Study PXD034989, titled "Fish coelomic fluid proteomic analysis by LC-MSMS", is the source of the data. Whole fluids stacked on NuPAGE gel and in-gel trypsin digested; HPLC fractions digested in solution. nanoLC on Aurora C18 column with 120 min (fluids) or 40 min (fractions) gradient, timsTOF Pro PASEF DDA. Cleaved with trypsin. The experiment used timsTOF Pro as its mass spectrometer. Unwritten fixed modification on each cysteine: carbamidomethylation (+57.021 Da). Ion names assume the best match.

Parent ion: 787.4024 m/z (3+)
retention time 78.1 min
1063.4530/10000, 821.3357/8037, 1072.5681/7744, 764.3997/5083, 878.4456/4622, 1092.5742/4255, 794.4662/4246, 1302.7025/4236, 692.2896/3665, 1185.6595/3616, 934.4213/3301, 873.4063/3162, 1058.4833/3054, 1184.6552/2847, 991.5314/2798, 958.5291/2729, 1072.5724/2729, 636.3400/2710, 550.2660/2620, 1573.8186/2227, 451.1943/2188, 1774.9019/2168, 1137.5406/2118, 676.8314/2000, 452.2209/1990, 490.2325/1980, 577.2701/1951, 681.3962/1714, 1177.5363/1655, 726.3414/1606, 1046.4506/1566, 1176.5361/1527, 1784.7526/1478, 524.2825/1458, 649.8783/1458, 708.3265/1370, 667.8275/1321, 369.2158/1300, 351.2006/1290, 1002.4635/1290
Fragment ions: y3 452.2209, y5 636.3400, y6 764.3997, y7 878.4456, y8 991.5314, y9 1092.5742, y11 1302.7025, b7 726.3414, b8 873.4063, b10 1058.4833, y16-H2O 1774.9019, b4-H2O 451.1943, b5-H2O 550.2660, b7-H2O 708.3265, b11-H2O 1137.5406
Proposed peptide: EPNQVSAFQGPLTLNQLAYNR (prob. 0.90)
Mods: none
Molecular formula: C104H162N30O33
Precursor mass error: -2.8 ppm
From protein: Protein Z, vitamin K-dependent plasma glycoprotein a (proza, A0A8C9XU41)
Observed mass: 2359.185 Da
Residues the ladder does not order: E1-A7, Q9-G10, P11-L12, L17-A18, Y19-R21